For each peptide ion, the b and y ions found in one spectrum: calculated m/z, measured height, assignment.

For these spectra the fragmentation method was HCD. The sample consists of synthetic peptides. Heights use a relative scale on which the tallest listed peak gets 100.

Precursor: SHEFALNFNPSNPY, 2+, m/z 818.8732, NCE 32
182.081 2 y1
225.098 8 b2
279.134 100 y2
354.141 8 b3
393.177 6 y3
501.209 7 b4
530.746 1 b9++
572.246 13 b5
577.262 8 y5
685.330 12 b6
799.373 10 b7
946.442 10 b8
1060.485 15 b9
1244.569 2 b11
1358.612 6 b12

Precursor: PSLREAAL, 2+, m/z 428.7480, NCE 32
132.102 22 y1
185.092 6 b2
203.139 7 y2
227.642 1 b4++
292.164 6 b5++
327.682 18 b6++
363.201 7 b7++
454.277 3 b4
559.320 7 y5
583.320 7 b5
654.357 21 b6
672.404 24 y6
725.394 29 b7
759.436 100 y7

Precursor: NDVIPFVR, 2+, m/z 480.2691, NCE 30
175.119 9 y1
230.077 37 b2
259.658 7 y4++
329.146 45 b3
421.256 2 y3
442.230 1 b4
518.309 100 y4
631.393 40 y5
730.461 23 y6
845.488 5 y7

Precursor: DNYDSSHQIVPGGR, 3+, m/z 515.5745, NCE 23
193.611 19 y4++
230.077 36 b2
243.145 2 y5++
289.162 3 y3
386.215 95 y4
393.140 3 b3
432.246 5 y8++
474.178 4 b8++
475.762 6 y9++
485.283 13 y5
519.278 29 y10++
530.720 8 b9++
576.791 69 y11++
580.254 5 b10++
598.367 5 y6
658.323 100 y12++
715.345 1 y13++
726.426 4 y7
947.349 5 b8
1060.433 8 b9
1159.501 3 b10

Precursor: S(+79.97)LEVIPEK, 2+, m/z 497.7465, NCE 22
147.113 13 y1
276.155 3 y2
281.090 13 b2
357.705 11 y6++
373.208 100 y3
410.132 22 b3
414.247 4 y7++
486.292 53 y4
509.201 19 b4
585.361 80 y5
622.285 7 b5
714.403 94 y6
827.487 11 y7

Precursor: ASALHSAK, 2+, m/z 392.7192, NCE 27
147.113 30 y1
159.076 44 b2
218.150 7 y2
221.624 1 y4++
230.114 9 b3
278.166 14 y5++
305.182 25 y3
313.685 44 y6++
357.201 100 y7++
442.241 57 y4
480.257 12 b5
555.325 44 y5
567.289 9 b6
626.362 87 y6
638.326 2 b7
713.394 59 y7

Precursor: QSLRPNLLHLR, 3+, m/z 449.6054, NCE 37
175.119 68 y1
213.135 32 y3++
216.098 1 b2
269.677 5 y4++
288.203 37 y2
425.262 100 y3
431.767 7 y7++
485.283 1 b4
509.817 7 y8++
538.346 46 y4
566.359 21 y9++
582.336 4 b5
609.875 37 y10++
651.430 5 y5
696.379 5 b6
809.463 2 b7
862.526 22 y7

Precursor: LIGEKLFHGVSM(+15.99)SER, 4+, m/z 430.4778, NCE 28
175.119 25 y1
196.100 2 y3++
227.175 29 b2
269.618 3 y4++
284.197 3 b3
304.162 17 y2
313.134 8 y5++
313.520 1 b8+++
327.713 2 b6++
391.194 75 y3
394.561 1 b11+++
413.239 10 b4
436.224 9 y11+++
459.709 14 y8++
469.777 6 b8++
479.238 4 y12+++
498.245 100 y13+++
535.940 49 y14+++
538.229 8 y4
541.334 2 b5
547.821 6 b10++
589.785 14 y10++
591.338 17 b11++
625.261 32 y5
653.832 22 y11++
718.354 10 y12++
724.329 5 y6
746.864 20 y13++
781.351 20 y7
801.487 1 b7
918.410 3 y8
1065.478 1 y9

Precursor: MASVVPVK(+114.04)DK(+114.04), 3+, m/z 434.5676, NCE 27
203.085 21 b2
261.156 23 y1
290.117 13 b3
309.664 2 y3++
376.183 35 y2
389.185 37 b4
407.725 46 y5++
457.259 8 y6++
488.254 42 b5
585.307 16 b6
618.321 91 y3
717.389 24 y4
814.442 100 y5
913.510 8 y6